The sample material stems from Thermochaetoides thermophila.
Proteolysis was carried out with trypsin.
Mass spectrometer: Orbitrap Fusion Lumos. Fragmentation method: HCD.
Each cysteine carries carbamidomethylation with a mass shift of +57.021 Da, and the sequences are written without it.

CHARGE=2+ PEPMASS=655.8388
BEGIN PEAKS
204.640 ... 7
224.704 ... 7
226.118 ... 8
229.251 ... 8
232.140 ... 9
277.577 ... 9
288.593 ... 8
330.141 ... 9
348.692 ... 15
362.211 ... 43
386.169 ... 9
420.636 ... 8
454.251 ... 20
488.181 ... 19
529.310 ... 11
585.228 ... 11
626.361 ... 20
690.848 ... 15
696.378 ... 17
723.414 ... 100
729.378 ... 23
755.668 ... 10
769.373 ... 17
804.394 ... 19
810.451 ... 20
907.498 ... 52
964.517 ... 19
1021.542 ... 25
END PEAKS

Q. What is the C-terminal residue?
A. R, arginine.

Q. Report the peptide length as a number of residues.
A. Length: 14 residues.

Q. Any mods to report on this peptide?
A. No, nothing to report.

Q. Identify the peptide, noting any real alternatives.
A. STTGGPSPPPSIGR (confident, 99%)

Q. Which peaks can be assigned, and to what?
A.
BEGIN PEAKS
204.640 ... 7 unassigned
224.704 ... 7 unassigned
226.118 ... 8 unassigned
229.251 ... 8 unassigned
232.140 ... 9 y2
277.577 ... 9 unassigned
288.593 ... 8 unassigned
330.141 ... 9 unassigned
348.692 ... 15 unassigned
362.211 ... 43 y7++
386.169 ... 9 b5-H2O
420.636 ... 8 unassigned
454.251 ... 20 y9++
488.181 ... 19 unassigned
529.310 ... 11 y5
585.228 ... 11 unassigned
626.361 ... 20 y6
690.848 ... 15 unassigned
696.378 ... 17 unassigned
723.414 ... 100 y7
729.378 ... 23 unassigned
755.668 ... 10 unassigned
769.373 ... 17 unassigned
804.394 ... 19 unassigned
810.451 ... 20 y8
907.498 ... 52 y9
964.517 ... 19 y10
1021.542 ... 25 y11
END PEAKS

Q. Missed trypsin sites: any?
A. There are none.

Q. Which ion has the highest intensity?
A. At m/z 723.414: y7, corresponding to the last 7 residues (PPPSIGR), charge 1+.

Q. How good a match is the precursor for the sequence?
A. Compared with the calculated m/z (655.8386), the error amounts to +0.3 ppm.

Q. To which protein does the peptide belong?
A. GIT Spa2 homology (SHD) domain-containing protein (CTHT_0060380, G0SF08, Chaetomium thermophilum), residues 109 to 122.